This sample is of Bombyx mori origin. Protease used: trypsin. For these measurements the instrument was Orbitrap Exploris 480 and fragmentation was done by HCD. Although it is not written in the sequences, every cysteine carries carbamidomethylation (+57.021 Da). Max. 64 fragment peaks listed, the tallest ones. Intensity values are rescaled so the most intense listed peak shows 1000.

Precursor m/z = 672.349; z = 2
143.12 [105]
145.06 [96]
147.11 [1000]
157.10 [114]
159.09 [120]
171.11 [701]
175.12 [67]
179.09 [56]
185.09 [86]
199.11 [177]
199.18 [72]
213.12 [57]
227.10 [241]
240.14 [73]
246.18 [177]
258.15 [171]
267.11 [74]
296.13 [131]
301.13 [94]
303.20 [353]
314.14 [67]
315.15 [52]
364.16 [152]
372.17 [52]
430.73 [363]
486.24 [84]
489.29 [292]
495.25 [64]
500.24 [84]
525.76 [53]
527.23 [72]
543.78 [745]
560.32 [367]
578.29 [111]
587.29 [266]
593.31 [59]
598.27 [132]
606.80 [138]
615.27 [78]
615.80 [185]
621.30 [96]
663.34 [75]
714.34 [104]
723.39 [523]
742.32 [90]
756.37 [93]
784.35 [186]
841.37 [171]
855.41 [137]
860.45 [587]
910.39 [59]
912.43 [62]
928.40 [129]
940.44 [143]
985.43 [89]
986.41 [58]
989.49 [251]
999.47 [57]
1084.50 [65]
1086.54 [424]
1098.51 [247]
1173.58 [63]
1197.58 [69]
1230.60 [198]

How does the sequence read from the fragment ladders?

Precursor m/z = 672.349, charge = 2+, neutral mass = 1342.683 Da.

y ladder, starting at 19.018 for water plus a proton, read from the C-terminus:
y1 147.11: +128.09 = K
y2 246.18: +99.07 = V
y3 303.20: +57.02 = G
y4 489.29: +186.09 = W
y5 560.32: +71.03 = A
y6 723.39: +163.07 = Y
y7 860.45: +137.06 = H
y8 989.49: +129.04 = E
y9 1086.54: +97.05 = P
y10 1173.58: +87.04 = S
y11 1230.60: +57.02 = G
Going from the last y ion to the whole peptide (MH+): 113.09 = L/I

The b series goes from the N-terminus, and its starting value is a proton (1.007):
b2 171.11: +170.10 = a gap that may be A + V, or G + L/I (this step gives no order)
b3 258.15: +87.04 = S
b? 621.30: +363.15 = an unassigned stretch
b? 855.41: +234.11 = a gap that may be A + Y, or F + S, or H + P (this step gives no order)
b? 1098.51: +243.10 = a gap that may be D + Q, or E + N, or G + W (this step gives no order)
b? 1197.58: +99.07 = V
(MH+ - H2O) less the final b ion: 128.10 = K

Record: peptide IGSPEHYAWGVK, matched; mass 1342.667 Da, calculated. The mass differences alone cannot distinguish L from I.

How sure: highly likely
Labelled peaks:
m/z 147.11: y1
m/z 246.18: y2
m/z 303.20: y3
m/z 489.29: y4
m/z 560.32: y5
m/z 723.39: y6
m/z 860.45: y7
m/z 430.73: y7²⁺
m/z 989.49: y8
m/z 495.25: y8²⁺
m/z 1086.54: y9
m/z 543.78: y9²⁺
m/z 1173.58: y10
m/z 587.29: y10²⁺
m/z 1230.60: y11
m/z 615.80: y11²⁺
m/z 171.11: b2
m/z 258.15: b3
m/z 621.30: b6
m/z 855.41: b8
m/z 1098.51: b10
m/z 1197.58: b11
m/z 486.24: y8-H2O²⁺
m/z 578.29: y10-H2O²⁺
m/z 606.80: y11-H2O²⁺
m/z 240.14: b3-H2O
m/z 143.12: a2
m/z 593.31: a6
m/z 663.34: prec-H2O²⁺
m/z 145.06: internal GS
m/z 157.10: internal GV
m/z 185.09: internal SP
m/z 199.11: internal PE-CO
m/z 227.10: internal PE
m/z 267.11: internal EH
m/z 296.13: internal SPE-H2O
m/z 301.13: internal HY
m/z 314.14: internal SPE
m/z 315.15: internal AWG
m/z 364.16: internal PEH
m/z 372.17: internal HYA
m/z 527.23: internal PEHY
m/z 598.27: internal PEHYA
m/z 159.09: imm. W